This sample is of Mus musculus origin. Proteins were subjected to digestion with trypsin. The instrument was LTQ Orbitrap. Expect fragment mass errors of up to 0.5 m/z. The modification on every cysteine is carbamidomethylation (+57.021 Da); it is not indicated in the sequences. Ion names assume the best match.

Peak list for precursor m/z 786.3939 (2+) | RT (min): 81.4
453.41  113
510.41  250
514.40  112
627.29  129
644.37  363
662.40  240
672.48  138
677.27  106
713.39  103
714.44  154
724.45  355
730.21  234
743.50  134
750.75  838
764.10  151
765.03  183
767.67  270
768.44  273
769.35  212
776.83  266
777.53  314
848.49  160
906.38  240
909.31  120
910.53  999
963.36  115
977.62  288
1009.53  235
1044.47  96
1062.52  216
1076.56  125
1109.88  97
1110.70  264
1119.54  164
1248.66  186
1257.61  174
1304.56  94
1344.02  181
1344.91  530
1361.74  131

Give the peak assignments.
- y4, 453.41
- y5 +G, 510.41
- y7 +DV, 724.45
- y8 +W, 910.53
- y9 +V, 1009.53
- y10 +T, 1110.70
- y11 +F, 1257.61
- y12 +S, 1344.91
- b6, 662.40
- b7 +W, 848.49
- b8 +D, 963.36
- b9 +V, 1062.52
- b10 +G, 1119.54
- b12 +GQ, 1304.56
- b6-H2O, 644.37
- b9-H2O, 1044.47
- precursor-H2O++, 777.53

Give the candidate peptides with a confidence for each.
NISFTVWDVGGQDK[Label:13C(6)] 99%

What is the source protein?
ADP-ribosylation factor 1 (Arf1, P84078), residues 60 to 73 (shared; other genes: 2).

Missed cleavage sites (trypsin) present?
Zero.

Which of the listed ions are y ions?
y4, y5, y7, y8, y9, y10, y11 and y12.